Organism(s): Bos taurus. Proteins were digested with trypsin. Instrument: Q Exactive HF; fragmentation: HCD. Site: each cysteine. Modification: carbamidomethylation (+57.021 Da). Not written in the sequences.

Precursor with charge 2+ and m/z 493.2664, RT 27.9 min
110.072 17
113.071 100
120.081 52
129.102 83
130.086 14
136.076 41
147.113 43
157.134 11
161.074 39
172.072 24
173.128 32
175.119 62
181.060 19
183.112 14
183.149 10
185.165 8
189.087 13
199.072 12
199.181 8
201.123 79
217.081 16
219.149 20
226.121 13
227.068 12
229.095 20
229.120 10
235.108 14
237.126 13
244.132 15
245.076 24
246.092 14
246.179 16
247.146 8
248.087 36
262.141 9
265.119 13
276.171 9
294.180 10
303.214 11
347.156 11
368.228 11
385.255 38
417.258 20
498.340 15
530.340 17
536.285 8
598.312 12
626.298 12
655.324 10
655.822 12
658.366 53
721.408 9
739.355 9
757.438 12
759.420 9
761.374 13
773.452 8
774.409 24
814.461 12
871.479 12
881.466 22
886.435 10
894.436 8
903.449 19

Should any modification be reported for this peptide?
No, none.

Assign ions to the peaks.
y1 +R 175.119
y3 +PI 385.255
y4 +I 498.340
y5 +C 658.366
y6 +V 757.438
y7 +G 814.461
y8 +G 871.479
b2 +NG 172.072
b3 +G 229.095
y3-NH3 368.228

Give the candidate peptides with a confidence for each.
1. NGGVCIPIR (almost certain)

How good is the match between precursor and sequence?
m/z (calc) = 493.2660; error = +0.8 ppm.